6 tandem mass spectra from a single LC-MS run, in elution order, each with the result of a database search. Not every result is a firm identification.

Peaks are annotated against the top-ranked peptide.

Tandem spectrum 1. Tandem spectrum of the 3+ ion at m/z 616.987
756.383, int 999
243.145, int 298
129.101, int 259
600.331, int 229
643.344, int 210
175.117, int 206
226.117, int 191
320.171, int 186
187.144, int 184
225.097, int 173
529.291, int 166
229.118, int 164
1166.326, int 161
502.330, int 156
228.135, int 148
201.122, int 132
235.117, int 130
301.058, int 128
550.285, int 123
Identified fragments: 175.12 [y1]; 201.12 [b2]; 225.10 [internal-SH]; 229.12 [internal-EV]; 235.12 [internal-HP]; 320.17 [b3-H2O]; 529.29 [y8^2+]; 643.34 [y10^2+]; 756.38 [y12^2+]
Potential peptides:
#1 ISHPEVEWRPIAQMR	probable
Mods: none | Formula: C82H129N25O22S | Protein's organism: Nitrospira moscoviensis

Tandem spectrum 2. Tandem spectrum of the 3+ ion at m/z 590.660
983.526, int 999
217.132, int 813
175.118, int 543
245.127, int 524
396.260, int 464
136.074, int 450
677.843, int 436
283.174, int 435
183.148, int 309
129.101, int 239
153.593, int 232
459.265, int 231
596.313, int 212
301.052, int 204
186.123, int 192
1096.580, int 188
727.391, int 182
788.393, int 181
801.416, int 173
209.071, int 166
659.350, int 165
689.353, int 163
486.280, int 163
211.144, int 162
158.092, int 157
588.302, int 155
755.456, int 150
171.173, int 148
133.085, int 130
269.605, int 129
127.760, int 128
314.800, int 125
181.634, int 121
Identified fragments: 158.09 [y1-NH3]; 175.12 [y1]; 217.13 [a2]; 245.13 [b2]; 283.17 [internal-PGK]; 396.26 [internal-PGKL]; 459.27 [y4]; 588.30 [y5]; 659.35 [y6]; 983.53 [y9]
Potential peptides:
#1 FPFPGKLPLNAEVANR	probable
Mods: none | Formula: C83H128N22O21 | Protein's organism: Nitrospira moscoviensis

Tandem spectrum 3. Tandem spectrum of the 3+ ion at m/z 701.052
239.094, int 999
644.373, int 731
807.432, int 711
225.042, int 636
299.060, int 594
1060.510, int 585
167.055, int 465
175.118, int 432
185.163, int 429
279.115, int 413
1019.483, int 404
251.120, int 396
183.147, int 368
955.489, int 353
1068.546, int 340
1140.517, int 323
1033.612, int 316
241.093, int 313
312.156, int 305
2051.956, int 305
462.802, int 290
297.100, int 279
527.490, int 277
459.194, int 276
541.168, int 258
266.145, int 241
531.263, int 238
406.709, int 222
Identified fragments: 175.12 [y1]; 644.37 [y6]; 807.43 [y7]; 955.49 [b18-NH3^2+]; 1033.61 [y9]; 1068.55 [b10]
Potential peptides:
#1 VHSYPVQVSALIYPLGTTR	uncertain

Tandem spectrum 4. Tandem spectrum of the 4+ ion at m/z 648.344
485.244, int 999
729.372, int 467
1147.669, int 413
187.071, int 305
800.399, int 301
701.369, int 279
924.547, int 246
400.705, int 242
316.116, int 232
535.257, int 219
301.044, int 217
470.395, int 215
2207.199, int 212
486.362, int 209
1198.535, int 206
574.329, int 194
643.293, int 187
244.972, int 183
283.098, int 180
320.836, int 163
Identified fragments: 187.07 [internal-GE]; 400.71 [b8^2+]; 485.24 [b5]; 486.36 [y4]; 535.26 [b11-H2O^2+]; 701.37 [a7]; 729.37 [b7]; 800.40 [b8]; 1147.67 [y10]; 1198.54 [b12-H2O]
Potential peptides:
#1 RSPSGPFATGEELNPDQIAHLILK	uncertain

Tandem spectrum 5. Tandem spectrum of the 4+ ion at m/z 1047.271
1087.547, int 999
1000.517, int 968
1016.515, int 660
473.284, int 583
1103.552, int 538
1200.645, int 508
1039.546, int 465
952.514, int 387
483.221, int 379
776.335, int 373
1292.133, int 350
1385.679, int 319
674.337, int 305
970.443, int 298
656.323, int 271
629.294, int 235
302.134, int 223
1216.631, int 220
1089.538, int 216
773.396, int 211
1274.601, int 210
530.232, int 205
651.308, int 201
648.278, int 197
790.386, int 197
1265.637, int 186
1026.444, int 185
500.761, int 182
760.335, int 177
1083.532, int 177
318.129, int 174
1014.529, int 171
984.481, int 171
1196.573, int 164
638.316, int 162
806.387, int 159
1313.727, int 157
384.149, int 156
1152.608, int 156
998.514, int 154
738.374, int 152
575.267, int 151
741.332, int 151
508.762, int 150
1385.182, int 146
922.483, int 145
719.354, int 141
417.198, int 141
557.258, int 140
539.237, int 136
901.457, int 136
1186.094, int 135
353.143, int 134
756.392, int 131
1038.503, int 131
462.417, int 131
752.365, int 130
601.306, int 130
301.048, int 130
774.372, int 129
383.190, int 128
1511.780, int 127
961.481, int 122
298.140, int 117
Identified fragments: 302.13 [internal-TAE]; 318.13 [b3]; 383.19 [internal-PGVE]; 384.15 [internal-PGDN]; 417.20 [b4]; 473.28 [y4]; 483.22 [internal-PGDNV]; 500.76 [y9^2+]; 557.26 [b6-H2O]; 575.27 [b6]; 629.29 [internal-PGVEM[+15.9949]V]; 656.32 [b7-H2O]; 674.34 [b7]; 719.35 [y6]; 773.40 [b8]; 790.39 [y7]; 901.46 [b9]; 998.51 [y19-H2O^2+]; 1000.52 [y9]; 1014.53 [b10]; 1087.55 [y10]; 1200.65 [y11]; 1265.64 [b13-NH3]; 1313.73 [y12]
Potential peptides:
#1 TTDVTGVVQLNPGVEM[+15.9949]VM[+15.9949]PGDNVSVTAELISPIAMDQGLR	probable
Mods: oxidation on M16 and oxidation on M18 | Formula: C177H297N47O63S3 | Protein's organism: Nitrospira moscoviensis

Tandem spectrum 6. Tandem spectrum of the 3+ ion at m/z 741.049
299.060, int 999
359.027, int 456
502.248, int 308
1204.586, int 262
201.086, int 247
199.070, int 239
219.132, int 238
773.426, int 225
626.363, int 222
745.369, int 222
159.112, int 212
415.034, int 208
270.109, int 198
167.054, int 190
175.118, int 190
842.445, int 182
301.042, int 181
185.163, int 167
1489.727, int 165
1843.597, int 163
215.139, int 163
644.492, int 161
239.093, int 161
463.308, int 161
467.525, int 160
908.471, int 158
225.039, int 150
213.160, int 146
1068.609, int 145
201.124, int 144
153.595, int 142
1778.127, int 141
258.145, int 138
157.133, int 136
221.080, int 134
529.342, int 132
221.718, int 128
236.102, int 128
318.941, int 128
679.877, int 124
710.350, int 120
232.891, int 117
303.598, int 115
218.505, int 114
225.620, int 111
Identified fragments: 185.16 [a2]; 201.12 [y2-H2O]; 213.16 [b2]; 219.13 [y2]; 463.31 [b4]; 626.36 [b5]; 745.37 [b13^2+]; 773.43 [b6]; 842.45 [b7-H2O]; 1204.59 [b10]; 1489.73 [b13]
Potential peptides:
#1 IVIHYFSSQELDGLAESLLS	probable
Mods: none | Formula: C101H157N23O33 | Protein's organism: Nitrospira moscoviensis

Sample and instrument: Taxon: Nitrospira moscoviensis. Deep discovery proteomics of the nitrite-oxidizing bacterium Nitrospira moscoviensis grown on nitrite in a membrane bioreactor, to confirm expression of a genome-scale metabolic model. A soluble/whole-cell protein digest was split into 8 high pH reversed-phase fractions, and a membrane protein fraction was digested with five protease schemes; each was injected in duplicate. Recorded for this sample: run type: fraction series; strain: M-1; genome: NZ_CP011801.1; material: cells; medium: NOB mineral salts medium with nitrite; setting: membrane bioreactor, steady state; extract: soluble protein fraction, high pH reversed-phase fractionated; fraction: high pH fraction 7. The enzyme used for digestion was trypsin. The data come from Q Exactive.